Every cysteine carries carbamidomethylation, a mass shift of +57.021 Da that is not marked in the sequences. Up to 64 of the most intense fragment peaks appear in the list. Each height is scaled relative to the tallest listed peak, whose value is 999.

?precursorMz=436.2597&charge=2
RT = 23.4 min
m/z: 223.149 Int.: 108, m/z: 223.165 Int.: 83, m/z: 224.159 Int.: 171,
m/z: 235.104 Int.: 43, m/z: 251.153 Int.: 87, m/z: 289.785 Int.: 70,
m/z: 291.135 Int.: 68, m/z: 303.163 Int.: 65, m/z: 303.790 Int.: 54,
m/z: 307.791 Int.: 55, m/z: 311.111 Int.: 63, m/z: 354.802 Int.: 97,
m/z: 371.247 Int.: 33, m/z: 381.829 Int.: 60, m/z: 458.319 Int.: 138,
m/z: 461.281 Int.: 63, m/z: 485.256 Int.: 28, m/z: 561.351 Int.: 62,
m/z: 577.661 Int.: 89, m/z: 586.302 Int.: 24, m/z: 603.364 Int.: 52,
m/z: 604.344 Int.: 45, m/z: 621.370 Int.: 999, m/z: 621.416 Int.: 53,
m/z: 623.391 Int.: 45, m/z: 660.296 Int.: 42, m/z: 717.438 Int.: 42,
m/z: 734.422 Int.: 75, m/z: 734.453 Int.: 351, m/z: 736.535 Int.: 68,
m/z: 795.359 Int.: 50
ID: HIYALVR [strong]
Molecular formula: C41H66N12O9
Cleavages seen: 3 of 6
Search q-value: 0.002
From protein: Putative pyruvate, phosphate dikinase regulatory protein (CC_0001, Q9AC59)
Organism: Caulobacter vibrioides
Observed mass: 870.505 Da
Ions assigned: y5 621.37 | y6 734.45 | b2 251.15 | b4 485.26 | y5-NH3 604.34 | y6-NH3 717.44

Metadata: The material is from Caulobacter vibrioides NA1000. Experimental condition: strain: NA1000; medium: PYE. Digestion of the proteins employed trypsin. Measurements were performed with timsTOF Pro as the instrument.